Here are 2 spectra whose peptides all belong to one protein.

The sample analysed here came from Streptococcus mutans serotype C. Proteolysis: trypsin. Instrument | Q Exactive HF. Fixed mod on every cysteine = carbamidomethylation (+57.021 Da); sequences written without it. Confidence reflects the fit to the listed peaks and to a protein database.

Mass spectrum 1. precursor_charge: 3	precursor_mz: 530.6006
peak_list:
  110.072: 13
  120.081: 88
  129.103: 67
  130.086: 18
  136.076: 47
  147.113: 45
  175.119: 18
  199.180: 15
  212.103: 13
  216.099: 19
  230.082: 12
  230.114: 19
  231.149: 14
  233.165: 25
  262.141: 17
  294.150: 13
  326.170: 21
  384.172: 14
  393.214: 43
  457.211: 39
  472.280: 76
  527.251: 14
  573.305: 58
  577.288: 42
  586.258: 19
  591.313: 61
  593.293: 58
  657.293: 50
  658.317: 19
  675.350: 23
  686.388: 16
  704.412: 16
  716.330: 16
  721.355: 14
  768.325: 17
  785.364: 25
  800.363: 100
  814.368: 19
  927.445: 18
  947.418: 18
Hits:
  KFDLSITQAEYM[+15.9949]K - almost certain
Fragment assignments:
120.081: imm F
129.103: y1-18
130.086: y1-17
136.076: imm Y
147.113: y1
212.103: int. TQ-18
230.114: int. TQ
294.150: y2
384.172: y6-18(2+)
393.214: y3-64
457.211: y3
573.305: b5-18
586.258: y4
591.313: b5
593.293: y5-64
657.293: y5
686.388: b6-18
704.412: b6
721.355: y6-64
768.325: y6-17
785.364: y6

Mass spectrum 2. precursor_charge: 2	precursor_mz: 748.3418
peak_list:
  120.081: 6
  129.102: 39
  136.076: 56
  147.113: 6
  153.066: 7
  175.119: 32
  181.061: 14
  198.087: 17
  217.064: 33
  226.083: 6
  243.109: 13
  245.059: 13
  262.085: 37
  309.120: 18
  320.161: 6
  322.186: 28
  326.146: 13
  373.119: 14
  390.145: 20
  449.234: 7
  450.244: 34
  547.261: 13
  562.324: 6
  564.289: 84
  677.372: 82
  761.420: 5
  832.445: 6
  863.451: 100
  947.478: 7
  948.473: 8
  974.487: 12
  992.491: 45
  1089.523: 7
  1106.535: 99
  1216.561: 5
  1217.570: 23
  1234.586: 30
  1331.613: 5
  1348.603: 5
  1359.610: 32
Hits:
  M[+15.9949]NQNEWLNQFR - almost certain
Fragment assignments:
120.081: imm F
175.119: y1
198.087: b2-64
243.109: int. NQ
245.059: b2-17
262.085: b2
322.186: y2
326.146: b3-64
373.119: b3-17
390.145: b3
450.244: y3
547.261: y4-17
564.289: y4
677.372: y5
863.451: y6
974.487: y7-18
992.491: y7
1106.535: y8
1217.570: y9-17
1234.586: y9
1331.613: y10-17

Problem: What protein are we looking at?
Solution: Uncharacterized protein (IGS65_000545, A0AAX1K3T2).

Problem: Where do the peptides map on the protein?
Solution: MNQNEWLNQFR (1-11), KFDLSITQAEYMK (156-168).

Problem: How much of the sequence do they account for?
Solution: Out of 267 residues, 24; that is 9%.